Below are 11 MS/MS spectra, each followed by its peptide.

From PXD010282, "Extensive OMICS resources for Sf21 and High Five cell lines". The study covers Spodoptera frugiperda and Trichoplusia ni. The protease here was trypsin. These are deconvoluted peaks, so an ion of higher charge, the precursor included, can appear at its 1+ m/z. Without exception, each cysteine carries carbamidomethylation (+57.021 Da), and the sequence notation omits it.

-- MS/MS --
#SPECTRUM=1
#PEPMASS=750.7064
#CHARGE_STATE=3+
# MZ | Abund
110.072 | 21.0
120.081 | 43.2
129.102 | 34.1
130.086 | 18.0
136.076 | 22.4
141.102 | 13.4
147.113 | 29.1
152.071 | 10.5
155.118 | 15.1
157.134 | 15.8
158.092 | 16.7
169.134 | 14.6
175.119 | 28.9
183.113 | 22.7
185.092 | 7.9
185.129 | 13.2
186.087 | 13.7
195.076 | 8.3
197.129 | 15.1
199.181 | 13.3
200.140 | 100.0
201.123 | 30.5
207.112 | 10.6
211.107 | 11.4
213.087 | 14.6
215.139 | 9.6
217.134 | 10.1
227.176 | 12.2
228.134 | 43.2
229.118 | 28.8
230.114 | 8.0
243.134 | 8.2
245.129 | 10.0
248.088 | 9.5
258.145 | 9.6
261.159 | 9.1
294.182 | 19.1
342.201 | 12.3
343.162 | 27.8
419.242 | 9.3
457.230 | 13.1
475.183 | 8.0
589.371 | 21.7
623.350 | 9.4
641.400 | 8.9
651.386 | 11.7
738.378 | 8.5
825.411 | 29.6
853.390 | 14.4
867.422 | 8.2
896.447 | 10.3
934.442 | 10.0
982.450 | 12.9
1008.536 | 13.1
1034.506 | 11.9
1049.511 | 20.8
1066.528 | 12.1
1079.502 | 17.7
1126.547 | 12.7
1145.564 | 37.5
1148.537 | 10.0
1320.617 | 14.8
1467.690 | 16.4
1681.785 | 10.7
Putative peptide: NIDIIDVFATDHAPHSVEEK
Confidence: 90%
Other candidates: -
Molecular formula: C99H152N26O34 | Calculated mass: 2249.0964 Da | Cleavages seen: 9 of 19
Peak assignments:
y1 +K: 147.113
y7: 825.411
y8 +A: 896.447
y10 +DH: 1148.537
y12 +AT: 1320.617
y13 +F: 1467.690
y15 +DV: 1681.785
b2 +NI: 228.134
b3 +D: 343.162
y1-H2O: 129.102
y1-NH3: 130.086
y2-H2O: 258.145
b2-NH3: 211.107
a2: 200.140
internal IDI: 342.201
internal DIID: 457.230
imm H: 110.072
imm F: 120.081

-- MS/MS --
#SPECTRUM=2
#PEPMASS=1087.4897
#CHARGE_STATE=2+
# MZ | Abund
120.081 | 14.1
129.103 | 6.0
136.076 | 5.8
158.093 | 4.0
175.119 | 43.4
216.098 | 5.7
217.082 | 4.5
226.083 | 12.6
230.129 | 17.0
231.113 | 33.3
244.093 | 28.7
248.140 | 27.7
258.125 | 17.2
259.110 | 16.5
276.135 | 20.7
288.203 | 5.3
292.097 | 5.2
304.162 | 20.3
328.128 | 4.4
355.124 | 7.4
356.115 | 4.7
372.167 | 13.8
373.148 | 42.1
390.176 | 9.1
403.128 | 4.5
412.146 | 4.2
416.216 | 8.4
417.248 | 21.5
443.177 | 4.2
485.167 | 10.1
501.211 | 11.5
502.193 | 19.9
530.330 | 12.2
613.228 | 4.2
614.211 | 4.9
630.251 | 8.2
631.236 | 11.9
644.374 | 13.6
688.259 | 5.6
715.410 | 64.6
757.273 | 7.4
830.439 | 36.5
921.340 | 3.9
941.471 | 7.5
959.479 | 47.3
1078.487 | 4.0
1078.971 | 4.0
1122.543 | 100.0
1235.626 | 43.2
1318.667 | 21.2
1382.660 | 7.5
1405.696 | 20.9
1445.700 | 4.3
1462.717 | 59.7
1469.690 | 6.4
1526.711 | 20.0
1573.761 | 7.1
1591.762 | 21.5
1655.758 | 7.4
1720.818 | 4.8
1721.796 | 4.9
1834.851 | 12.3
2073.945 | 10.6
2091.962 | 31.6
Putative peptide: QFNEEGSM[+15.9949]IYEDANLLER
Confidence: 99%
Other candidates: -
Molecular formula: C92H140N24O35S | Calculated mass: 2172.9634 Da | Cleavages seen: 16 of 17
Peak assignments:
y1 +R: 175.119
y2 +E: 304.162
y3 +L: 417.248
y4 +L: 530.330
y5 +N: 644.374
y6 +A: 715.410
y7 +D: 830.439
y8 +E: 959.479
y9 +Y: 1122.543
y10 +I: 1235.626
y11 +M[+15.9949]: 1382.660
y12 +S: 1469.690
y13 +G: 1526.711
y14 +E: 1655.758
b2 +QF: 276.135
b3 +N: 390.176
y1-NH3: 158.093
y8-H2O: 941.471
y11-CH4SO: 1318.667
y12-CH4SO: 1405.696
y13-CH4SO: 1462.717
y14-CH4SO: 1591.762
y16-CH4SO: 1834.851
b2-H2O: 258.125
b2-NH3: 259.110
b3-H2O: 372.167
b3-NH3: 373.148
b4-H2O: 501.211
b4-NH3: 502.193
b5-H2O: 630.251
b5-NH3: 631.236
b6-NH3: 688.259
b8-H2O: 921.340
a2: 248.140
precursor-H2O++: 1078.487
precursor-NH3++: 1078.971
internal NE-CO: 216.098
internal NE-H2O: 226.083
internal NE: 244.093
internal GSM[+15.9949]: 292.097
imm F: 120.081
imm Y: 136.076

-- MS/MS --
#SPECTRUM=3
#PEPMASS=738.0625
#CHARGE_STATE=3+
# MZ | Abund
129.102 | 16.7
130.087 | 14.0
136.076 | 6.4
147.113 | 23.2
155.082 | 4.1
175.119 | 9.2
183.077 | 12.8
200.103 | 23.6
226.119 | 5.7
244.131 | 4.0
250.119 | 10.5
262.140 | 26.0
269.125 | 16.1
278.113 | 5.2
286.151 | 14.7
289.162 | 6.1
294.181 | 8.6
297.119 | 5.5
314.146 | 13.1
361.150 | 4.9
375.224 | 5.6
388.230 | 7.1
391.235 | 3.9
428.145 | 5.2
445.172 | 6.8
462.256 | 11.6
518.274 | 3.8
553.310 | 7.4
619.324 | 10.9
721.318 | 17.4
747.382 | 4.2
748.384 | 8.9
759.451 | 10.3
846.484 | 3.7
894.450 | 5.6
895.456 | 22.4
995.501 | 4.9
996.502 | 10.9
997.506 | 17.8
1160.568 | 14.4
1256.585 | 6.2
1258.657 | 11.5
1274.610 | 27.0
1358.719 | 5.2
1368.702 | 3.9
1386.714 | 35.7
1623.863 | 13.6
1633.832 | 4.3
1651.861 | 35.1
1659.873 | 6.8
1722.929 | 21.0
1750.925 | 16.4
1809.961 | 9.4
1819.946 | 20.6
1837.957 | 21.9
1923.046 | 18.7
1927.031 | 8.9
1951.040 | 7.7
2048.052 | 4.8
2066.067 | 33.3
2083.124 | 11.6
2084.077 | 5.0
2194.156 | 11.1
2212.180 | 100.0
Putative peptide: ERPGLPPPREEQPPAVSLDK
Confidence: 99%
Other candidates: -
Molecular formula: C97H158N28O31 | Calculated mass: 2211.1648 Da | Cleavages seen: 11 of 19
Peak assignments:
y1 +K: 147.113
y2 +D: 262.140
y3 +L: 375.224
y4 +S: 462.256
y12: 1368.702
y15 +PPP: 1659.873
y18 +PGL: 1927.031
y19 +R: 2083.124
b2 +ER: 286.151
b5 +PGL: 553.310
b11: 1258.657
b12 +Q: 1386.714
b15 +PPA: 1651.861
b16 +V: 1750.925
b17 +S: 1837.957
b18 +L: 1951.040
b19 +D: 2066.067
y1-H2O: 129.102
y1-NH3: 130.087
y2-H2O: 244.131
b2-NH3: 269.125
b15-H2O: 1633.832
b17-H2O: 1819.946
b19-H2O: 2048.052
a12: 1358.719
a15: 1623.863
a16: 1722.929
a17: 1809.961
a18: 1923.046
precursor: 2212.180
internal PG: 155.082
internal QP: 226.119

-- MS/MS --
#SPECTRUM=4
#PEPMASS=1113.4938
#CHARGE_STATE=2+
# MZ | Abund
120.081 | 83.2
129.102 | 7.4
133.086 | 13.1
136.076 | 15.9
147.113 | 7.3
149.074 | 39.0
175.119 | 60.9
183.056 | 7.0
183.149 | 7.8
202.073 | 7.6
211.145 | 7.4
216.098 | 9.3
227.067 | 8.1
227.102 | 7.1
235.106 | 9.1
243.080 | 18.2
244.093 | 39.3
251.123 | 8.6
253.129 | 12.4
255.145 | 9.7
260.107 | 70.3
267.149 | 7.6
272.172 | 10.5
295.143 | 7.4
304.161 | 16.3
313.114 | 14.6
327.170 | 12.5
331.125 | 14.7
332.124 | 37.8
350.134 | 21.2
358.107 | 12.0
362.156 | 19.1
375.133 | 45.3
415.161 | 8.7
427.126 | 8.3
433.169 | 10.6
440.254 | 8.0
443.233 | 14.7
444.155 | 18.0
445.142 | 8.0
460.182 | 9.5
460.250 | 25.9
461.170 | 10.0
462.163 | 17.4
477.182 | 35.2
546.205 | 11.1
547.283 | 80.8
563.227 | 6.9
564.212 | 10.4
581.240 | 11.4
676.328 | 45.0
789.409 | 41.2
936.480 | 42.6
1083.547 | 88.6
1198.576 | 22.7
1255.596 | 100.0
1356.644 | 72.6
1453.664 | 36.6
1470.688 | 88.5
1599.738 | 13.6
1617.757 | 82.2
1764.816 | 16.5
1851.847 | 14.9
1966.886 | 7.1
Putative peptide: MQDSFFNTGDFFLESGVER
Confidence: 99%
Other candidates: -
Molecular formula: C99H140N24O33S | Calculated mass: 2224.9735 Da | Cleavages seen: 16 of 18
Peak assignments:
y1 +R: 175.119
y2 +E: 304.161
y4 +GV: 460.250
y5 +S: 547.283
y6 +E: 676.328
y7 +L: 789.409
y8 +F: 936.480
y9 +F: 1083.547
y10 +D: 1198.576
y11 +G: 1255.596
y12 +T: 1356.644
y13 +N: 1470.688
y14 +F: 1617.757
y15 +F: 1764.816
y16 +S: 1851.847
y17 +D: 1966.886
b2 +MQ: 260.107
b3 +D: 375.133
b4 +S: 462.163
y13-NH3: 1453.664
y14-H2O: 1599.738
b2-NH3: 243.080
b3-NH3: 358.107
b4-H2O: 444.155
b4-NH3: 445.142
internal NT: 216.098
internal SF: 235.106
internal QD: 244.093
internal FF-CO: 267.149
internal FF: 295.143
internal QDS-H2O: 313.114
internal QDS: 331.125
internal DSF-H2O: 332.124
internal DSF: 350.134
imm F: 120.081

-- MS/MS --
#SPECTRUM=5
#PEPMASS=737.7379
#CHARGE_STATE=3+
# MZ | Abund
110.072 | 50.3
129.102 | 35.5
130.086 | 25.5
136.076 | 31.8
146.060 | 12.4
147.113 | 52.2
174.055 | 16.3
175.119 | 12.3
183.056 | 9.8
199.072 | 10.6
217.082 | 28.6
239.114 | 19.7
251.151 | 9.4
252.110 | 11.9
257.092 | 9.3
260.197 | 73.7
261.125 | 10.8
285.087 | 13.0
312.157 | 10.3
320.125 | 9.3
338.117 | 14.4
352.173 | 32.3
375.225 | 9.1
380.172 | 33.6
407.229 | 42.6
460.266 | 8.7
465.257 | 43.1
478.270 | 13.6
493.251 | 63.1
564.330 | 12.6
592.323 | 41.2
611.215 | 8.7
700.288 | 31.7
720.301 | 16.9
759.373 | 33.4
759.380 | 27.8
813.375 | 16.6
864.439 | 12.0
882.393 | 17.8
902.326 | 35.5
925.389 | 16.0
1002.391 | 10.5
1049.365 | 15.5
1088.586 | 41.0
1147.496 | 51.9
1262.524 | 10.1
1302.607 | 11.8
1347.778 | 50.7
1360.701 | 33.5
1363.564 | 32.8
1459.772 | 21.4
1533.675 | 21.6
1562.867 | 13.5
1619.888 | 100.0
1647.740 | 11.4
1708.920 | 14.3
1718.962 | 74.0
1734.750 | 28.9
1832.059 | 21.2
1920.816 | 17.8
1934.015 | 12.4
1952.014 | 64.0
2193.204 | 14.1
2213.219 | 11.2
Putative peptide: AGGGHLVGGGTPGVVRPAPAQDIK
Confidence: 90%
Other candidates: -
Molecular formula: C96H159N31O29 | Calculated mass: 2210.1920 Da | Cleavages seen: 9 of 23
Peak assignments:
y1 +K: 147.113
y2 +I: 260.197
y3 +D: 375.225
y13: 1347.778
y16 +GGT: 1562.867
y17 +G: 1619.888
y18 +V: 1718.962
y19 +L: 1832.059
b5: 380.172
b6 +L: 493.251
b7 +V: 592.323
b11: 864.439
b20: 1708.920
b22 +QD: 1952.014
y1-H2O: 129.102
y1-NH3: 130.086
b22-H2O: 1934.015
a5: 352.173
a6: 465.257
a7: 564.330
internal HL: 251.151
internal GGH: 252.110
imm H: 110.072

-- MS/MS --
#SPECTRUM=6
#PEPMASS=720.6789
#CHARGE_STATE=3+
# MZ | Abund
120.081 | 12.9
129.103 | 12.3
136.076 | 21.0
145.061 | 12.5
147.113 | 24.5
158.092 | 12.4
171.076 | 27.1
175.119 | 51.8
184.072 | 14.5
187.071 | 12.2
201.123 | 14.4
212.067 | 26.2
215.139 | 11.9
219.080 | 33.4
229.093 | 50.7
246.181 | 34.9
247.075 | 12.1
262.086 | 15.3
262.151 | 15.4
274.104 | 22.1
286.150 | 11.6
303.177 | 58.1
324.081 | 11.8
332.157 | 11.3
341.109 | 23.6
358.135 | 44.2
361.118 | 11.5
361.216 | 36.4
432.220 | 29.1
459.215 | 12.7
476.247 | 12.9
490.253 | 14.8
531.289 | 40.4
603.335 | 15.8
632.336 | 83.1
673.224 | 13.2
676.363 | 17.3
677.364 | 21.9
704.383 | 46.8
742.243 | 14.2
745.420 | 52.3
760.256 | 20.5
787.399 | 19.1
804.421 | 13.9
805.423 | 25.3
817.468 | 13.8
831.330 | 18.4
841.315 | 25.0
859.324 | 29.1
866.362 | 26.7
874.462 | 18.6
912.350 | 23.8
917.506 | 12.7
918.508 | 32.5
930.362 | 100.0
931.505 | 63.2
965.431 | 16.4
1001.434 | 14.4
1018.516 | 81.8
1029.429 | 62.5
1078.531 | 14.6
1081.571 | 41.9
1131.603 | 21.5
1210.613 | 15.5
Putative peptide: M[+15.9949]SEDGHSVAVLSGELTVEQR
Confidence: 98%
Other candidates: -
Molecular formula: C88H146N26O35S | Calculated mass: 2159.0165 Da | Cleavages seen: 13 of 19
Peak assignments:
y1 +R: 175.119
y2 +Q: 303.177
y3 +E: 432.220
y4 +V: 531.289
y5 +T: 632.336
y6 +L: 745.420
y7 +E: 874.462
y9 +SG: 1018.516
y10 +L: 1131.603
b6: 673.224
b7 +S: 760.256
b8 +V: 859.324
b9 +A: 930.362
b10 +V: 1029.429
y1-NH3: 158.092
y2-NH3: 286.150
y15-NH3++: 804.421
b2-CH4SO: 171.076
b7-H2O: 742.243
b8-H2O: 841.315
b9-CH4SO: 866.362
b9-H2O: 912.350
b10-CH4SO: 965.431
a8: 831.330
a10: 1001.434
internal SG: 145.061
internal GE: 187.071
internal LS: 201.123
internal LT: 215.139
internal SGE: 274.104

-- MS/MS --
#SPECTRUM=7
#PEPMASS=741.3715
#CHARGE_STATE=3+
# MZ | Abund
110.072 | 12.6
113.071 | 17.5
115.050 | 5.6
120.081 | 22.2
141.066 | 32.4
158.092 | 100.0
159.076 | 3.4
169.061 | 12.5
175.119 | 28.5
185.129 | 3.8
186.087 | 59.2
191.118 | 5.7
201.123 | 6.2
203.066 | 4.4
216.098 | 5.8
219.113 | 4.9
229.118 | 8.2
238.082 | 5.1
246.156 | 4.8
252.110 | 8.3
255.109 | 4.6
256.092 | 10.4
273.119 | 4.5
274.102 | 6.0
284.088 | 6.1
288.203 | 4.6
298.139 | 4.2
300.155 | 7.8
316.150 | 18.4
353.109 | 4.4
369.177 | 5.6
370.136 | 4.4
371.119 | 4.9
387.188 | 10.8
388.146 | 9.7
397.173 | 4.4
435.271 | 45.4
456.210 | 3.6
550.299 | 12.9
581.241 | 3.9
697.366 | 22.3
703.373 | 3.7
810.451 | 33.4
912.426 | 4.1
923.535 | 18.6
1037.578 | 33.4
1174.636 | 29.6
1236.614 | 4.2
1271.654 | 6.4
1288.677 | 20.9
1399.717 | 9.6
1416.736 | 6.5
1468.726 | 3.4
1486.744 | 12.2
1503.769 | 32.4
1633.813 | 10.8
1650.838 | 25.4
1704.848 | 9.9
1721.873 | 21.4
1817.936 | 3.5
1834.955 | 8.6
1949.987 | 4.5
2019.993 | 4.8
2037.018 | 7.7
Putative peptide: NASDLAFSQNHNILFDFIR
Confidence: 99%
Other candidates: -
Molecular formula: C100H148N28O30 | Calculated mass: 2221.0916 Da | Cleavages seen: 17 of 18
Peak assignments:
y1 +R: 175.119
y2 +I: 288.203
y3 +F: 435.271
y4 +D: 550.299
y5 +F: 697.366
y6 +L: 810.451
y7 +I: 923.535
y8 +N: 1037.578
y9 +H: 1174.636
y10 +N: 1288.677
y11 +Q: 1416.736
y12 +S: 1503.769
y13 +F: 1650.838
y14 +A: 1721.873
y15 +L: 1834.955
y16 +D: 1949.987
y17 +S: 2037.018
b2 +NA: 186.087
b3 +S: 273.119
b4 +D: 388.146
y10-NH3: 1271.654
y11-NH3: 1399.717
y12-NH3: 1486.744
y13-NH3: 1633.813
y14-NH3: 1704.848
y15-NH3: 1817.936
y17-NH3: 2019.993
b2-NH3: 169.061
b3-H2O: 255.109
b3-NH3: 256.092
b4-H2O: 370.136
b4-NH3: 371.119
a2: 158.092
internal AS-H2O: 141.066
internal AS: 159.076
internal LA: 185.129
internal AF-CO: 191.118
internal DL-CO: 201.123
internal SD: 203.066
internal SQ: 216.098
internal AF: 219.113
internal DL: 229.118
internal NH: 252.110
internal ASD: 274.102
internal SDL-H2O: 298.139
internal DLA: 300.155
internal SDL: 316.150
internal ASDL: 387.188
imm H: 110.072
imm F: 120.081

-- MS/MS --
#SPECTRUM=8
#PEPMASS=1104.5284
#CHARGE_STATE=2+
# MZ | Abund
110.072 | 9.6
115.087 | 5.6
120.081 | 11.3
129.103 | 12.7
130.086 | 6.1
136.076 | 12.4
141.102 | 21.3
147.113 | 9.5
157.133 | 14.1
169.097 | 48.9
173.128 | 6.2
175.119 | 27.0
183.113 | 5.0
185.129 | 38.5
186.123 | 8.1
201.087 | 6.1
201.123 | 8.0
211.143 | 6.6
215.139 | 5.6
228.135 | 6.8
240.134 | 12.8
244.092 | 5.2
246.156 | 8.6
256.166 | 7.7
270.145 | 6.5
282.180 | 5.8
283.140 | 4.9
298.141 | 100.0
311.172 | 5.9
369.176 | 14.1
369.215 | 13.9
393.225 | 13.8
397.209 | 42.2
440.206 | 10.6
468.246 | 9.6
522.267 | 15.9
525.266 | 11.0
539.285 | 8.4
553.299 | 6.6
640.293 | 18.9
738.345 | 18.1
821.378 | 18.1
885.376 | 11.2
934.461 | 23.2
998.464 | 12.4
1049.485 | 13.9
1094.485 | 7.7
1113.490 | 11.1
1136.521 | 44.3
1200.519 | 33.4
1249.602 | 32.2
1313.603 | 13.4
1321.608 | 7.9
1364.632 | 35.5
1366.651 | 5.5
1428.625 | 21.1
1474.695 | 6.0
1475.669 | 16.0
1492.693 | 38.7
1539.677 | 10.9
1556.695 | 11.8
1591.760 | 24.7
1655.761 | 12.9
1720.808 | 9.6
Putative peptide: IAAPAEVQDLSDIM[+15.9949]SEEFAR
Confidence: 99%
Other candidates: -
Molecular formula: C94H150N24O35S | Calculated mass: 2207.0416 Da | Cleavages seen: 15 of 19
Peak assignments:
y1 +R: 175.119
y2 +A: 246.156
y3 +F: 393.225
y4 +E: 522.267
y6 +SE: 738.345
y7 +M[+15.9949]: 885.376
y8 +I: 998.464
y9 +D: 1113.490
y10 +S: 1200.519
y11 +L: 1313.603
y12 +D: 1428.625
y13 +Q: 1556.695
y14 +V: 1655.761
b2 +IA: 185.129
b3 +A: 256.166
b6 +PAE: 553.299
y7-CH4SO: 821.378
y8-CH4SO: 934.461
y9-CH4SO: 1049.485
y10-CH4SO: 1136.521
y11-CH4SO: 1249.602
y12-CH4SO: 1364.632
y13-CH4SO: 1492.693
y13-NH3: 1539.677
y14-CH4SO: 1591.760
y15-CH4SO: 1720.808
a2: 157.133
internal AAP: 240.134
internal PAE: 298.141
internal AAPA: 311.172
internal APAE: 369.176
internal PAEV: 397.209
internal PAEVQ: 525.266
internal PAEVQD: 640.293
imm F: 120.081

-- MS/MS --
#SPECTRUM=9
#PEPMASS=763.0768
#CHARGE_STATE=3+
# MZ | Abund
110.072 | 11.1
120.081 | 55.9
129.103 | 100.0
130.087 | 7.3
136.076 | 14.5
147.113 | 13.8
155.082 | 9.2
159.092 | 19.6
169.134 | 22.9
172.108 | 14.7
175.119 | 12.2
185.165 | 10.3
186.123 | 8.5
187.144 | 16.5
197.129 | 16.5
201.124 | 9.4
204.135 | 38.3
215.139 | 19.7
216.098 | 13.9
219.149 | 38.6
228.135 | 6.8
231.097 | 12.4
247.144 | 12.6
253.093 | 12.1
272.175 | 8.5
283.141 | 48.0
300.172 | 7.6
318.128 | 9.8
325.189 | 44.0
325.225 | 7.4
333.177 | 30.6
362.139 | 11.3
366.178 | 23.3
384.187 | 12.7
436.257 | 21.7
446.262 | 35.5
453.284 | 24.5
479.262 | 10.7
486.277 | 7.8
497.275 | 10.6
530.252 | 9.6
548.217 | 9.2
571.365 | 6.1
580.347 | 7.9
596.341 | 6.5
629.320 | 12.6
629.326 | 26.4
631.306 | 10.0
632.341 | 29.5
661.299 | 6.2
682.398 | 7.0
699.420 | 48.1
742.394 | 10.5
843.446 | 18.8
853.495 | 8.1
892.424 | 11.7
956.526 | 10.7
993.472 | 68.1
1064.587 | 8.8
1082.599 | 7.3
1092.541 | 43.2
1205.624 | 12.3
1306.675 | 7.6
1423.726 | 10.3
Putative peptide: FVKPVQPGQTLVTEMWLEGK
Confidence: 99%
Other candidates: -
Molecular formula: C106H167N25O29S | Calculated mass: 2286.2082 Da | Cleavages seen: 14 of 19
Peak assignments:
y1 +K: 147.113
y2 +G: 204.135
y3 +E: 333.177
y4 +L: 446.262
y5 +W: 632.341
y7 +EM: 892.424
y8 +T: 993.472
y9 +V: 1092.541
y10 +L: 1205.624
y11 +T: 1306.675
b2 +FV: 247.144
b5 +KPV: 571.365
b6 +Q: 699.420
b8 +PG: 853.495
b10 +QT: 1082.599
y1-H2O: 129.103
y1-NH3: 130.087
y2-H2O: 186.123
b4-NH3++: 228.135
b6-NH3: 682.398
b10-H2O: 1064.587
a2: 219.149
internal PG: 155.082
internal PV-CO: 169.134
internal TL-CO: 187.144
internal PV: 197.129
internal VT: 201.124
internal TL: 215.139
internal TE: 231.097
internal WL-CO: 272.175
internal QPG: 283.141
internal WL: 300.172
internal MW: 318.128
internal PVQ: 325.189
internal VKP: 325.225
internal TEM: 362.139
internal PGQT: 384.187
internal KPVQ: 453.284
internal PVQPG: 479.262
internal PGQTL: 497.275
internal TEMW: 548.217
internal PGQTLV: 596.341
imm F: 120.081
imm W: 159.092

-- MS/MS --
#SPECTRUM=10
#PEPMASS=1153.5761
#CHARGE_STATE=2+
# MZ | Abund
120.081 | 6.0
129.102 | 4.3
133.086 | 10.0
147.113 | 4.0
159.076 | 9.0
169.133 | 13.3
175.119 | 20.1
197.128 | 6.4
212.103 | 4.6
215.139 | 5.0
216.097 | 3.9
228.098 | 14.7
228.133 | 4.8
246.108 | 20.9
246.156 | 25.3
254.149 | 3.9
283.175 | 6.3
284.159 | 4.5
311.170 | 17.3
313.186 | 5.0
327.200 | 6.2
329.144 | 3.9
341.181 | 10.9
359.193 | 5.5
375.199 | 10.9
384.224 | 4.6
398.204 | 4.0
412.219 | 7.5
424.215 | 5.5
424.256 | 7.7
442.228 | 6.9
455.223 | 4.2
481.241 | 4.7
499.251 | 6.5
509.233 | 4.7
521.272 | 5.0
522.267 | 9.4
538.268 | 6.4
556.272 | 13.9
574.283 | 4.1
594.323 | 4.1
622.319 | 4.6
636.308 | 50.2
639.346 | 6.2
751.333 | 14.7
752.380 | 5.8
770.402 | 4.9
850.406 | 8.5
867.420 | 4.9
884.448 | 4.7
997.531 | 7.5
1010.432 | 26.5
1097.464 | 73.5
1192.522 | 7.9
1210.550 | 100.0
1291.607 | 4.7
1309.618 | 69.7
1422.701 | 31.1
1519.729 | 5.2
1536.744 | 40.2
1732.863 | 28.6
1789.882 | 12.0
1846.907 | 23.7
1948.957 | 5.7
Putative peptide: TGSLTGGPVNLVLSCVDNFEAR
Confidence: 99%
Other candidates: -
Molecular formula: C98H160N28O34S | Calculated mass: 2305.1372 Da | Cleavages seen: 19 of 21
Peak assignments:
y1 +R: 175.119
y2 +A: 246.156
y3 +E: 375.199
y4 +F: 522.267
y5 +N: 636.308
y6 +D: 751.333
y7 +V: 850.406
y8 +C: 1010.432
y9 +S: 1097.464
y10 +L: 1210.550
y11 +V: 1309.618
y12 +L: 1422.701
y13 +N: 1536.744
y15 +PV: 1732.863
y16 +G: 1789.882
y17 +G: 1846.907
b2 +TG: 159.076
b3 +S: 246.108
b4 +L: 359.193
b7 +TGG: 574.283
b9 +PV: 770.402
b10 +N: 884.448
b11 +L: 997.531
y11-H2O: 1291.607
y13-NH3: 1519.729
b3-H2O: 228.098
b4-H2O: 341.181
b5-H2O: 442.228
b6-H2O: 499.251
b7-H2O: 556.272
b10-NH3: 867.420
internal PV-CO: 169.133
internal PV: 197.128
internal GGP: 212.103
internal LT: 215.139
internal TGG: 216.097
internal NL: 228.133
internal GPV: 254.149
internal PVN: 311.170
internal VNL: 327.200
internal VDN: 329.144
internal PVNL: 424.256
imm F: 120.081

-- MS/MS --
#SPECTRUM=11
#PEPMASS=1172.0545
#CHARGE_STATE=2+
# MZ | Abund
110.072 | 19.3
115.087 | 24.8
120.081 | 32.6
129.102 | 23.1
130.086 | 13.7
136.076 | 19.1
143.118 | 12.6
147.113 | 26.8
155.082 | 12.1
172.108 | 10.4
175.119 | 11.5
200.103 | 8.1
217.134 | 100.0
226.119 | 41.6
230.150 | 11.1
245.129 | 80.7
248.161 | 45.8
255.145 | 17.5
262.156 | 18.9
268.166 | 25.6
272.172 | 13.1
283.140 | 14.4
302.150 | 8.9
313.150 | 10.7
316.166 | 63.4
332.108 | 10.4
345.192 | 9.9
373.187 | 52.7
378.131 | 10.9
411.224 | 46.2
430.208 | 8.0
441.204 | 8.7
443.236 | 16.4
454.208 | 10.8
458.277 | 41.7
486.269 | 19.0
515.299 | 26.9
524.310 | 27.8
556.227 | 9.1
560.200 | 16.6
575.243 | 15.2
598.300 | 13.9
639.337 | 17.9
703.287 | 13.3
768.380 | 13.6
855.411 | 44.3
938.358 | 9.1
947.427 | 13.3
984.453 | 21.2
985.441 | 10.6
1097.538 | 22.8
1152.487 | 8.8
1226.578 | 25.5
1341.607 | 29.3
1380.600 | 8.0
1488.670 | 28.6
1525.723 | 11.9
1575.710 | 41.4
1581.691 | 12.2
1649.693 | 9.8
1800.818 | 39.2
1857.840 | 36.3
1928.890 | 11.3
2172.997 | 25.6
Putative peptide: GLPFAGPQSFDELESEDLYTK
Confidence: 99%
Other candidates: -
Molecular formula: C106H155N23O37 | Calculated mass: 2342.0954 Da | Cleavages seen: 17 of 20
Peak assignments:
y1 +K: 147.113
y2 +T: 248.161
y3 +Y: 411.224
y4 +L: 524.310
y5 +D: 639.337
y6 +E: 768.380
y7 +S: 855.411
y8 +E: 984.453
y9 +L: 1097.538
y10 +E: 1226.578
y11 +D: 1341.607
y12 +F: 1488.670
y15 +PQS: 1800.818
y16 +G: 1857.840
y17 +A: 1928.890
y19 +PF: 2172.997
b3 +GLP: 268.166
b5 +FA: 486.269
y1-H2O: 129.102
y1-NH3: 130.086
y2-H2O: 230.150
a2: 143.118
a5: 458.277
internal GP: 155.082
internal PF-CO: 217.134
internal PQ: 226.119
internal PF: 245.129
internal GPQ: 283.140
internal PQS: 313.150
internal PFA: 316.166
internal SED: 332.108
internal PFAG: 373.187
internal PQSFD: 575.243
internal PFAGPQ: 598.300
imm F: 120.081
imm Y: 136.076